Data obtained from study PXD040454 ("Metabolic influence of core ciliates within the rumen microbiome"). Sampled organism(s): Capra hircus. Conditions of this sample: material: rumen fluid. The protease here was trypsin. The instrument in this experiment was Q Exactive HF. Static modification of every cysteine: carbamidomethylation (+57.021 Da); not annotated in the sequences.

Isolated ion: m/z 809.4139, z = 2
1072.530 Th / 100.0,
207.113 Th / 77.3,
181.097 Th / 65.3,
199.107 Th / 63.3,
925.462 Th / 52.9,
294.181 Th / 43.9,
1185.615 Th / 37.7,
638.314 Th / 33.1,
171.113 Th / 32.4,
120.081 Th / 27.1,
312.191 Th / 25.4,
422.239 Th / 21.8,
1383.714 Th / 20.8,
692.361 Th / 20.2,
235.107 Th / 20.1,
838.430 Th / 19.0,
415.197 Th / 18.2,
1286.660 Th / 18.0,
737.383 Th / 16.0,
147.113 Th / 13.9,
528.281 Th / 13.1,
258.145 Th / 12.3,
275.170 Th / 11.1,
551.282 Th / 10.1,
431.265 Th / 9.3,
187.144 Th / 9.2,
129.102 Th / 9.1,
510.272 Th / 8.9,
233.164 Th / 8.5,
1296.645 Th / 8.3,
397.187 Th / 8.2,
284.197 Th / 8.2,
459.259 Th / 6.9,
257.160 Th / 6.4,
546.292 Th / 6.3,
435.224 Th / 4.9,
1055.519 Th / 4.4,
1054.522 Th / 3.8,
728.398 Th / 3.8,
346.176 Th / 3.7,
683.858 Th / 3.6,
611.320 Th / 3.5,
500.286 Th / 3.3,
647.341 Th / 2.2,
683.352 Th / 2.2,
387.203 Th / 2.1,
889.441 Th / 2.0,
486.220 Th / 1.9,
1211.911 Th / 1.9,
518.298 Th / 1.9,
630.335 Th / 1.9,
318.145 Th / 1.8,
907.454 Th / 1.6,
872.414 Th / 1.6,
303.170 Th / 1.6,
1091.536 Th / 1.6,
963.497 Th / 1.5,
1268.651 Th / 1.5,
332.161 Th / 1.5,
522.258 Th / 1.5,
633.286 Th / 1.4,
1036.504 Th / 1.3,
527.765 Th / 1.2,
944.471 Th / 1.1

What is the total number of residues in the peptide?
Residues: 14.

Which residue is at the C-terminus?
That is lysine (K).

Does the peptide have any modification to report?
None to report.

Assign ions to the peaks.
147.11: y1 +K, 275.17: y2 +Q, 422.24: y3 +F, 551.28: y4 +E, 638.31: y5 +S, 737.38: y6 +V, 838.43: y7 +T, 925.46: y8 +S, 1072.53: y9 +F, 1185.62: y10 +I, 1286.66: y11 +T, 1383.71: y12 +P, 692.36: y12(2+), 235.11: b2 +SF, 332.16: b3 +P, 546.29: b5 +TI, 129.10: y1-H2O, 257.16: y2-H2O, 258.15: y2-NH3, 907.45: y8-H2O, 1054.52: y9-H2O, 527.77: y9-H2O(2+), 1268.65: y11-H2O, 683.35: y12-H2O(2+), 415.20: b4-H2O, 528.28: b5-H2O, 207.11: a2, 518.30: a5, 171.11: internal PT-CO, 181.10: internal PT-H2O, 199.11: internal PT, 294.18: internal PTI-H2O, 312.19: internal PTI, 346.18: internal FPT, 435.22: internal FSTV, 459.26: internal FPTI, 647.34: internal PTIFST, 120.08: immonium F, 683.86: y12-H2O(2+) 13C, 1055.52: y9-H2O 13C

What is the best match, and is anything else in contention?
SFPTIFSTVSEFQK
P(correct): 99%

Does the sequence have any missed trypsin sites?
No missed cleavages.

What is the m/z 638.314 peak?
The ion y5 accounts for m/z 638.314: the last 5 residues (SEFQK), charge 1+.